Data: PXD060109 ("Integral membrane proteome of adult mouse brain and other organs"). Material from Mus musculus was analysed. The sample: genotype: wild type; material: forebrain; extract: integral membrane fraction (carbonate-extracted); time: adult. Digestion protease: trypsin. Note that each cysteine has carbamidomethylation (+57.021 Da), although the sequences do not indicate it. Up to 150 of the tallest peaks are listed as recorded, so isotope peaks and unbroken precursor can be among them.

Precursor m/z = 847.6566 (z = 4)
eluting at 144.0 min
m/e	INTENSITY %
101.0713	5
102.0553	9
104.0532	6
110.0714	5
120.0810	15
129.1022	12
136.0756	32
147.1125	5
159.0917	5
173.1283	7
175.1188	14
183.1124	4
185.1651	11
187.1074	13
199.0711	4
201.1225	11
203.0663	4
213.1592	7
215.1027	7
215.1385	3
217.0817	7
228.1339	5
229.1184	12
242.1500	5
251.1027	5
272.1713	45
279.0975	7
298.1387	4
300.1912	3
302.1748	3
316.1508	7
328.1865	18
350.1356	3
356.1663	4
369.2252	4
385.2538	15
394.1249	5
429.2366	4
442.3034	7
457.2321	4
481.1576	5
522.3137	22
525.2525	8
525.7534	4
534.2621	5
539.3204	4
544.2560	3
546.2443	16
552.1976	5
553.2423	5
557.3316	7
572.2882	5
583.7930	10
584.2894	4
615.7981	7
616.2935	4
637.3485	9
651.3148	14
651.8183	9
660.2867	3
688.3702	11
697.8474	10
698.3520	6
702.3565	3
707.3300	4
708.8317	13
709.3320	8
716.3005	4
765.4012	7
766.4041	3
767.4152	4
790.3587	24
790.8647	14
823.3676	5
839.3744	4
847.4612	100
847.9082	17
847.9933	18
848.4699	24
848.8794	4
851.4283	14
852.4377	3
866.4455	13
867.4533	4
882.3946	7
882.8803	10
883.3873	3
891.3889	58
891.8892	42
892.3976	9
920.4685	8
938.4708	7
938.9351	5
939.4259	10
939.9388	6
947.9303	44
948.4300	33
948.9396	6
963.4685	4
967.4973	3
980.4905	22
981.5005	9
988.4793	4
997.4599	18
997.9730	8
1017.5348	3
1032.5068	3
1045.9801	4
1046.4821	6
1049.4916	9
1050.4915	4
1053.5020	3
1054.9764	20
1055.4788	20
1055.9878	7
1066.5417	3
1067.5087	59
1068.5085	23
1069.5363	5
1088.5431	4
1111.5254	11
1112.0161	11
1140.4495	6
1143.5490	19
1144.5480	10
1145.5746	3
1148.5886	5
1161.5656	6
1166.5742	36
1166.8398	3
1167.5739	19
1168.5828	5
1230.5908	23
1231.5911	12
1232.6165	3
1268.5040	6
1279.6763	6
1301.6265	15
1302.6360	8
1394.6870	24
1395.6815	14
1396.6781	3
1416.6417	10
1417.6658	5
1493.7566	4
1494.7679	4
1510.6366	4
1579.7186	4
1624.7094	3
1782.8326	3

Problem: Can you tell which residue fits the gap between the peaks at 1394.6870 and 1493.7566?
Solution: The observed gap, 99.0696, agrees with the residue mass of valine (V), 99.0684.

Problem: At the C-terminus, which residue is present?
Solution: Arginine, i.e. R.

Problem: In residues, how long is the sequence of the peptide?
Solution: 29 residues long.

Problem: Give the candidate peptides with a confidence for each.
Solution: KSLIDMYSEVLDVLSDYDASYNTQDHLPR, probability 0.99

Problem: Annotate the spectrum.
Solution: 175.1188 y(1) | 272.1713 y(2) | 385.2538 y(3) | 522.3137 y(4) | 637.3485 y(5) | 765.4012 y(6) | 866.4455 y(7) | 980.4905 y(8) | 1143.5490 y(9) | 572.2882 y(9)++ | 1230.5908 y(10) | 615.7981 y(10)++ | 1301.6265 y(11) | 651.3148 y(11)++ | 1416.6417 y(12) | 708.8317 y(12)++ | 1579.7186 y(13) | 790.3587 y(13)++ | 891.3889 y(15)++ | 947.9303 y(16)++ | 997.4599 y(17)++ | 1054.9764 y(18)++ | 1111.5254 y(19)++ | 442.3034 b(4) | 557.3316 b(5) | 688.3702 b(6) | 851.4283 b(7) | 938.4708 b(8) | 1067.5087 b(9) | 534.2621 b(9)++ | 1166.5742 b(10) | 583.7930 b(10)++ | 1279.6763 b(11) | 1394.6870 b(12) | 697.8474 b(12)++ | 1493.7566 b(13) | 963.4685 y(8)-NH3 | 839.3744 y(14)-NH3++ | 882.3946 y(15)-H2O++ | 882.8803 y(15)-NH3++ | 938.9351 y(16)-H2O++ | 939.4259 y(16)-NH3++ | 1045.9801 y(18)-H2O++ | 1046.4821 y(18)-NH3++ | 539.3204 b(5)-H2O | 920.4685 b(8)-H2O | 1049.4916 b(9)-H2O | 525.2525 b(9)-H2O++ | 173.1283 SL-CO internal | 183.1124 SL-H2O internal | 185.1651 VL-CO internal | 187.1074 DV-CO internal | 199.0711 SE-H2O internal | 201.1225 SL internal | 203.0663 SD internal | 213.1592 VL internal | 215.1027 DV internal | 217.0817 SE internal | 229.1184 ID internal | 251.1027 YS internal | 279.0975 DY internal | 298.1387 SEV-H2O internal | 300.1912 VLS internal | 316.1508 SEV internal | 328.1865 VLD internal | 350.1356 YDA internal | 394.1249 DYD internal | 429.2366 SLID internal | 457.2321 EVLD internal | 481.1576 SDYD internal | 101.0713 imm Q | 102.0553 imm E | 104.0532 imm M | 110.0714 imm H | 136.0756 imm Y | 525.7534 b(9)-H2O++ isotope | 584.2894 b(10)++ isotope | 651.8183 y(11)++ isotope | 698.3520 b(12)++ isotope | 709.3320 y(12)++ isotope | 766.4041 y(6) isotope | 790.8647 y(13)++ isotope | 852.4377 b(7) isotope | 867.4533 y(7) isotope | 883.3873 y(15)-NH3++ isotope | 891.8892 y(15)++ isotope | 892.3976 y(15)++ 2nd isotope | 948.4300 y(16)++ isotope | 948.9396 y(16)++ 2nd isotope | 981.5005 y(8) isotope | 1050.4915 b(9)-H2O isotope | 1055.4788 y(18)++ isotope | 1055.9878 y(18)++ 2nd isotope | 1068.5085 b(9) isotope | 1144.5480 y(9) isotope | 1167.5739 b(10) isotope | 1168.5828 b(10) 2nd isotope | 1231.5911 y(10) isotope | 1302.6360 y(11) isotope | 1395.6815 b(12) isotope | 1396.6781 b(12) 2nd isotope | 1494.7679 b(13) isotope

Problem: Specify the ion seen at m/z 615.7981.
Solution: m/z: 615.7981 | Ion: y(10)++ | Description: the last 10 residues (SYNTQDHLPR), charge 2+

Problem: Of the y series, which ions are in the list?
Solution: y1, y2, y3, y4, y5, y6, y7, y8, y9, y10, y11, y12, y13, y15, y16, y17, y18 and y19.

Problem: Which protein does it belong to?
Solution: Dynamin-like GTPase OPA1, mitochondrial (Opa1, P58281), residues 262 to 290 (shared; other genes: 1).

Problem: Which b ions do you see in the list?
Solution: b4, b5, b6, b7, b8, b9, b10, b11, b12 and b13.